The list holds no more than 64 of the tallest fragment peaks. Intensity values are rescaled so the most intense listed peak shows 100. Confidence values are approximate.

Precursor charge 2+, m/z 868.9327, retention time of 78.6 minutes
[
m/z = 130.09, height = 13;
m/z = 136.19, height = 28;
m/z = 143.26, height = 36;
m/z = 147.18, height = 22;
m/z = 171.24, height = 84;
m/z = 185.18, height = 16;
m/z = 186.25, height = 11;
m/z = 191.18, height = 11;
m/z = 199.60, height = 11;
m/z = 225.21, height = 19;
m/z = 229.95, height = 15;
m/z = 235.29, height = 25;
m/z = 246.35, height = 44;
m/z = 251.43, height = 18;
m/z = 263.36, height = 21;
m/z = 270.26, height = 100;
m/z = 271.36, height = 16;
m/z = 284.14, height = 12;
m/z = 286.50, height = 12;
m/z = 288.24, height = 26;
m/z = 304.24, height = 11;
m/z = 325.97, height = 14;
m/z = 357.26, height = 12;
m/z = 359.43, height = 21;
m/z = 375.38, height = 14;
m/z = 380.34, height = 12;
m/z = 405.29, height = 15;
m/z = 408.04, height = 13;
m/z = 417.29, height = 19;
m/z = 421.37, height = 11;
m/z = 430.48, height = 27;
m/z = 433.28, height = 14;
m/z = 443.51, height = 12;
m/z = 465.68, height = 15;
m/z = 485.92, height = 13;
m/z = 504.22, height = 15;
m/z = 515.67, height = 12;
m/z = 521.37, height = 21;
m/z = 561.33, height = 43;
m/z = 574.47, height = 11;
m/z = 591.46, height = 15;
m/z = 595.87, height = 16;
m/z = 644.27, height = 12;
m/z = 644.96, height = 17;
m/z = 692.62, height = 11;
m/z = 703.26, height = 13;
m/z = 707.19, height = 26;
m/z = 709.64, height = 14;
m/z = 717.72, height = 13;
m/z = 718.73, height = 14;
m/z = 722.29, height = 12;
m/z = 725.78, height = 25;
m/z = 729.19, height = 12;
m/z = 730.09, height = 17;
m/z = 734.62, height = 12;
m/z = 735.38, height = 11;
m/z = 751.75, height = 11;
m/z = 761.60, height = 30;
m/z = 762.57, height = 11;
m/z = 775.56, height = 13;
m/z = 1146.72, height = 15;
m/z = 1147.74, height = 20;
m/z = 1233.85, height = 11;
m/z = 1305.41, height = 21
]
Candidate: DGDESSPILTSFELVK, probability 85%; or anything else, probability 15%
Elemental formula: C76H121N17O29 | Theoretical neutral mass: 1735.8516 Da | Precursor mass error: -0.4 ppm | Explained intensity: 25% | Precursor neutral mass: 1735.851 Da
Peak annotations: 147.18: y1, 246.35: y2, 270.26: b3-18, 288.24: b3, 359.43: y3, 417.29: b4, 504.22: b5, 591.46: b6, 725.78: y13^2+, 1146.72: y10, 1233.85: y11

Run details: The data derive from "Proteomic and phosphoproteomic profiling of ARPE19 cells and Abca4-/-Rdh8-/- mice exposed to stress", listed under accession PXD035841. Species listed for the study: Homo sapiens and Mus musculus. The sample: genotype: Abca4-/-Rdh8-/- double knockout; material: retina. Digestion was done with trypsin. The instrument was Orbitrap Fusion Lumos, and the fragmentation method was HCD. Expect fragment mass errors of up to 0.5 m/z.